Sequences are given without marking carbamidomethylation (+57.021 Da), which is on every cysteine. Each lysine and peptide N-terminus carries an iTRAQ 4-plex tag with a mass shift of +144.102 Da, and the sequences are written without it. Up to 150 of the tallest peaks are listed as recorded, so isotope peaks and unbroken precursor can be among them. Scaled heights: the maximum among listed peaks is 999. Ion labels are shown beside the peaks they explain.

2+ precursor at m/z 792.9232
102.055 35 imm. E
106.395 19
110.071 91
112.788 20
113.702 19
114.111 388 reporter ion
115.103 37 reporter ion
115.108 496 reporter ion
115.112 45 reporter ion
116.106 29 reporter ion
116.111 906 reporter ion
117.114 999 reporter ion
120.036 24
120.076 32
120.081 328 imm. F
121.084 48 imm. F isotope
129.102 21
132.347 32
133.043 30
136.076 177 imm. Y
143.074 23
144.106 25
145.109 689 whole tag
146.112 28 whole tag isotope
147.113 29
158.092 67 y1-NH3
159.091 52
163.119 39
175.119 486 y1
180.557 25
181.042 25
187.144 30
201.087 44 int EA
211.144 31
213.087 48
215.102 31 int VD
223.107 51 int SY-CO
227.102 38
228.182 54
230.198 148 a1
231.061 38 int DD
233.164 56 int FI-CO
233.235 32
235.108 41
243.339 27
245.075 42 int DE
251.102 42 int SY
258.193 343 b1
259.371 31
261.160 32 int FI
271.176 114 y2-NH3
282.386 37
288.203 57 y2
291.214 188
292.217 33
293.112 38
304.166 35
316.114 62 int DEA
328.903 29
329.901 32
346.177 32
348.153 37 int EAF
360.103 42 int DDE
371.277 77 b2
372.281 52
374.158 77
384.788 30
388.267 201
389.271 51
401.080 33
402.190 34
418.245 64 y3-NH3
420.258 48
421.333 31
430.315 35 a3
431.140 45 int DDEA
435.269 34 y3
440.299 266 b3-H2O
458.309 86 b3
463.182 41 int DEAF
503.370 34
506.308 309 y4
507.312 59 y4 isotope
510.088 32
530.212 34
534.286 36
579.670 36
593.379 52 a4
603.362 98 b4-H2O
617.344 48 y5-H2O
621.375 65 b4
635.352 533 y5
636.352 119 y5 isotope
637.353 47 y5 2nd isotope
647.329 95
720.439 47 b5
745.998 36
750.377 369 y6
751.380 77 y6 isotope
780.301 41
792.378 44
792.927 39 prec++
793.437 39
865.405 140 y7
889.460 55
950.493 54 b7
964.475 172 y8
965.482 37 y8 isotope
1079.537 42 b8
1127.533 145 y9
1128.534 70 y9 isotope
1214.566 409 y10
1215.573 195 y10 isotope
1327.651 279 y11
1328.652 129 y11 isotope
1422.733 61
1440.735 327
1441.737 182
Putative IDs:
1) LLSYVDDEAFIR	0.99
Modified residues: only the fixed ones
Theoretical neutral mass: 1583.8317 Da
Precursor error: +0.1 ppm
Explained intensity: 78%
Bond coverage: 11 of 11
Precursor neutral mass: 1583.832 Da
Order taken from the database: none

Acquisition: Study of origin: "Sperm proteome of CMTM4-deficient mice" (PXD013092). The sample was taken from Mus musculus. The sample: material: sperm; itraq mix: Cmtm4 knockout and wild type. The digesting enzyme was trypsin. Data acquired on Q Exactive.